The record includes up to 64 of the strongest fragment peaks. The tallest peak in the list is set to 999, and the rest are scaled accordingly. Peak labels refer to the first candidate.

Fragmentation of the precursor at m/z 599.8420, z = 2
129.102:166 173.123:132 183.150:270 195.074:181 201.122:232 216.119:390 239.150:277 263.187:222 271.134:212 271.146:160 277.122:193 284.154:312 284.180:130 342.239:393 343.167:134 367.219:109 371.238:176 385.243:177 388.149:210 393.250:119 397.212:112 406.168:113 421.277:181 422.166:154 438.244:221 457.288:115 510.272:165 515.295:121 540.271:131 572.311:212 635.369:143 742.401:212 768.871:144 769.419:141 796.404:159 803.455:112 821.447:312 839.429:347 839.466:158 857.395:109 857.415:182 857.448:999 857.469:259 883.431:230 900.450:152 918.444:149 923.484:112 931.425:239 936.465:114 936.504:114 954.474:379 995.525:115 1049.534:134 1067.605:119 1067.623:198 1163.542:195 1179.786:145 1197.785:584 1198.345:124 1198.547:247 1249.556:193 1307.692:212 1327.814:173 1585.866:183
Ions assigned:
* 342.24 = y(3)
* 201.12 = b(2)
* 515.30 = b(5)
* 572.31 = b(6)
* 742.40 = b(8)
* 857.45 = b(9)
* 954.47 = b(10)
* 1067.61 = b(11)
* 510.27 = y(5)-18
* 284.15 = b(3)-18
* 839.43 = b(9)-18
* 936.47 = b(10)-18
* 1049.53 = b(11)-18
* 173.12 = a(2)
* 271.15 = int. VNG
* 343.17 = int. GVAD
* 397.21 = int. ADPI
Proposed peptides:
#1 LSTVNGVADPII (prob. 99%)
Chemical formula: C53H91N13O18
Precursor error: +7.5 ppm
Intensity explained: 33%
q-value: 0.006
Protein match: Probable G-protein coupled receptor 132 (GPR132, Q9UNW8)
Taxon: Homo sapiens
Residues the ladder does not order: L1-S2, T3-N5, V7-A8

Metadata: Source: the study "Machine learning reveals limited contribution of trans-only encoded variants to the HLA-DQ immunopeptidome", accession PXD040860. Biological source: Homo sapiens. The sample: run type: fraction series; strain: IHW09063; material: HLA-homozygous B lymphoblastoid cells; medium: RPMI with 15% fetal bovine serum and sodium pyruvate; extract: HLA-DQ-bound peptides (SPVL3 antibody affinity eluate); fraction: RP-HPLC fraction 23. Which protease was used? None; the peptides were measured undigested. Mass spectrometer used: TripleTOF 5600.